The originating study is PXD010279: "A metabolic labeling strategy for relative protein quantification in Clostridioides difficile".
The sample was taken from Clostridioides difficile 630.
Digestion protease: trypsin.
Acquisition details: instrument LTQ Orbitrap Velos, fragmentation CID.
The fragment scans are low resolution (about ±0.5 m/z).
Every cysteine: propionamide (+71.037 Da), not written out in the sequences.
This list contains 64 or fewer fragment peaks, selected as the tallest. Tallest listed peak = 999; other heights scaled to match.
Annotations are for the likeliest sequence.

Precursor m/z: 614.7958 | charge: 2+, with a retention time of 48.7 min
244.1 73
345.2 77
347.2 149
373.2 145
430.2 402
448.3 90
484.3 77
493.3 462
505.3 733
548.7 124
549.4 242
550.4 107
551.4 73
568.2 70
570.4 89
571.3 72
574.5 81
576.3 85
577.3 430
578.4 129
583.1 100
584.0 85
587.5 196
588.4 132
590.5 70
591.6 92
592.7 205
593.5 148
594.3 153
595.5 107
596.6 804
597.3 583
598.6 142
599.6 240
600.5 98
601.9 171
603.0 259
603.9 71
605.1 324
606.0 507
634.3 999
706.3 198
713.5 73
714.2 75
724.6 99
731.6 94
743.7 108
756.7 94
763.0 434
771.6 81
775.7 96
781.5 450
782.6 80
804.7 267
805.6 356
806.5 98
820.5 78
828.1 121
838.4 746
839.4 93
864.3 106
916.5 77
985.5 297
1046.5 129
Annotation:
347.2 → y(3) +SIK
505.3 → y(5) +GT
634.3 → y(6) +E
781.5 → y(7) +F
838.4 → y(8) +G
985.5 → y(9) +F
493.3 → y(9)^2+
244.1 → b(2) +EN
820.5 → y(8)-H2O
484.3 → y(9)-H2O^2+
373.2 → b(3)-H2O
430.2 → b(4)-H2O
577.3 → b(5)-H2O
706.3 → b(6)-H2O
864.3 → b(8)-H2O
448.3 → y(4) or b(4)
606.0 → parent-H2O^2+
578.4 → b(5)-H2O iso1
782.6 → y(7) iso1
839.4 → y(8) iso1
Call: ENFGFEGTSIK
Confidence: 0.99
Modified residues: none
Formula: C55H81N13O19
Calculated mass: 1227.5772 Da
Error: -0.1 ppm
Share of listed intensity explained: 46%
Bonds covered: 6 of 10
Species: Clostridioides difficile
Measured neutral mass: 1227.577 Da